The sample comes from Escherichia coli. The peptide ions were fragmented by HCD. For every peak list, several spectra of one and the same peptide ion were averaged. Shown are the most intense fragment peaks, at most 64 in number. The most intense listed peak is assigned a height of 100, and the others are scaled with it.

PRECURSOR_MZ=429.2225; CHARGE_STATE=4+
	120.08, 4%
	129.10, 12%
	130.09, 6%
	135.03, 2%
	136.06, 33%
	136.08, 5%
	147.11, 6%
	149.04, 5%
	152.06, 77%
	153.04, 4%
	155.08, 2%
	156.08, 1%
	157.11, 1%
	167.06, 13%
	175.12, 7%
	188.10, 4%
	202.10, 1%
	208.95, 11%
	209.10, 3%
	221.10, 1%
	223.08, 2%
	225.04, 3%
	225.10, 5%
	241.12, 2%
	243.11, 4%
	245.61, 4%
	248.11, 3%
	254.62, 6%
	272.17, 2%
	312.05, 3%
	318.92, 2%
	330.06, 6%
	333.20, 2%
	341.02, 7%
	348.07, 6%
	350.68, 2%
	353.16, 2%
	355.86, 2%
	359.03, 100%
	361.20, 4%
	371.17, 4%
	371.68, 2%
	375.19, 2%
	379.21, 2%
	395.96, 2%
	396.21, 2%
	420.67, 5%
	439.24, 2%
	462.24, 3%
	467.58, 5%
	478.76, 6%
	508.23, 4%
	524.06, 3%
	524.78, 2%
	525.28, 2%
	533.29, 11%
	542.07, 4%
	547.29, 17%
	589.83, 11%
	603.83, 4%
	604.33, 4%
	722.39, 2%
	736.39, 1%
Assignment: RGFTPSRPGHLHGAHS
Estimated confidence: 0.99
Modified residues: none
Formula: C74H112N28O20
Monoisotopic mass: 1712.8608 Da
Stretches of unproven order: R1-F3, P5-G9, H15-S16
Peak assignments: y2 (243.11); y4 (371.17); y5 (508.23); y5++ (254.62); b3 (361.20); b4 (462.24); b9++ (478.76); b10++ (547.29); b11++ (603.83); b13+++ (467.58); b14++ (736.39); y2-H2O (225.10); y4-H2O (353.16); y5-H2O++ (245.61); a3 (333.20); imm F (120.08); b11++ 13C (604.33)